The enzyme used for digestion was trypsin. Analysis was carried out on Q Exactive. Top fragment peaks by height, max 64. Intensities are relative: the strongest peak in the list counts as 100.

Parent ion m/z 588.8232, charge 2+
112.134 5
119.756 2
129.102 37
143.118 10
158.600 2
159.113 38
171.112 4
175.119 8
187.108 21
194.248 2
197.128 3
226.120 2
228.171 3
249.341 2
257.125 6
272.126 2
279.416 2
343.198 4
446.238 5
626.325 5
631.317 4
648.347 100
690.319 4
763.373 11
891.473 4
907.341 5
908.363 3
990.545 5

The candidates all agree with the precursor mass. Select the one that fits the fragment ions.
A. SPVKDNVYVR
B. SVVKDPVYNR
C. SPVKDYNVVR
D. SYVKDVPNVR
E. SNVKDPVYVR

Candidate B, SVVKDPVYNR. Match counts for b and y ions: 1 for A, 7 for B, 1 for C, 1 for D and 1 for E.

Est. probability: 0.99
Assigned peaks:
ion	m/z
y(1)	175.119
y(5)	648.347
y(6)	763.373
y(7)	891.473
y(7)++	446.238
y(8)	990.545
b(2)	187.108
y(5)-NH3	631.317
a(2)	159.113
int PV	197.128
int VK	228.171
int VKD	343.198